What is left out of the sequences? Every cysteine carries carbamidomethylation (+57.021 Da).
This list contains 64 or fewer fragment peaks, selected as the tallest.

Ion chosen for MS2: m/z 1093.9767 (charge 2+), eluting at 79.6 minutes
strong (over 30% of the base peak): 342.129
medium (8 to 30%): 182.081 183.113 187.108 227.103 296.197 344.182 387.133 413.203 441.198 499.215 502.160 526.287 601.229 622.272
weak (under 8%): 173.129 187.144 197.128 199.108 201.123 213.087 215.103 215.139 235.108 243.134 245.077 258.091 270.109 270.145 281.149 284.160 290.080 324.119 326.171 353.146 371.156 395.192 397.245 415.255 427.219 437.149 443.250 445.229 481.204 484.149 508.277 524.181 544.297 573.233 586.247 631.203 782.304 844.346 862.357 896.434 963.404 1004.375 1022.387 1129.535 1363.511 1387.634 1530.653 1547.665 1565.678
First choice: VTLETPDGTQSFECPEDVY
Confidence: 0.90
Other possibilities: none close
Modified residues: only the fixed ones; Elemental formula: C94H139N21O37S; Monoisotopic mass: 2185.9361 Da; Intensity explained: 62%; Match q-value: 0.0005; Cleavage: one end was not made by the enzyme
Annotation: 182.081 (y1); 281.149 (y2); 622.272 (y5); 782.304 (y6); 201.123 (b2); 443.250 (b4); 544.297 (b5); 1129.535 (b11); 1565.678 (b14); 183.113 (b2-H2O); 296.197 (b3-H2O); 526.287 (b5-H2O); 896.434 (b9-H2O); 1387.634 (b13-H2O); 1547.665 (b14-H2O); 173.129 (a2); 415.255 (a4); 270.109 (internal-PDG); 324.119 (internal-PED-H2O); 326.171 (internal-TLE-H2O); 342.129 (internal-PED); 344.182 (internal-TLE); 371.156 (internal-TPDG); 387.133 (internal-ECP); 437.149 (internal-FEC); 441.198 (internal-PEDV); 445.229 (internal-TLET); 499.215 (internal-PDGTQ); 502.160 (internal-CPED); 524.181 (internal-SFEC); 586.247 (internal-PDGTQS)

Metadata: Proteins were digested with trypsin. Measurements were performed with Q Exactive as the instrument.